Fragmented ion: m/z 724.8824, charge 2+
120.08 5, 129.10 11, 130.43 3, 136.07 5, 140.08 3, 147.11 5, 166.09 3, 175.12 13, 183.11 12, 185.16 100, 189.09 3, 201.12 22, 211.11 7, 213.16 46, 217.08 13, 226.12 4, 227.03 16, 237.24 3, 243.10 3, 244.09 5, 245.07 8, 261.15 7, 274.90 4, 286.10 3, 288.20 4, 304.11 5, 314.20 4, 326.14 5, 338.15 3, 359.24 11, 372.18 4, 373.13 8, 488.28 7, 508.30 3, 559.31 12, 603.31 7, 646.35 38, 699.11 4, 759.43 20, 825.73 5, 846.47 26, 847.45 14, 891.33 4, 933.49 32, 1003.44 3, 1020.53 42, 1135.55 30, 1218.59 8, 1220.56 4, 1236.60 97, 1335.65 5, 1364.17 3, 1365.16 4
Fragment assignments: y1 175.12, y2 288.20, y3 359.24, y4 488.28, y5 559.31, y6 646.35, y7 759.43, y8 846.47, y9 933.49, y10 1020.53, y11 1135.55, y12 1236.60, y13 1335.65, b2 213.16, b3 314.20, y12-H2O 1218.59, a2 185.16, internal-VT-H2O 183.11, internal-TD-CO 189.09, internal-VT 201.12, internal-TD 217.08, internal-TDS-H2O 286.10, internal-TDS 304.11
Hits:
1. IVTDSSSLSAEAIR: 0.99
Modified residues: none
Formula: C60H105N17O24
Theoretical neutral mass: 1447.7518 Da
Bonds covered: 13 of 13
Organism: Homo sapiens
Peptide ends: one end was not made by the enzyme

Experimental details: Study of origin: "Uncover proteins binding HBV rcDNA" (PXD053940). Origin (species): Homo sapiens. Recorded for this sample: strain: HepG2-NTCP-K7; material: cell extract; time: 5 min; extract: streptavidin bead pull-down, urea elution. Proteins were cut into peptides with trypsin. Mass spectrometer: Orbitrap Exploris 480. Fragmentation method: HCD.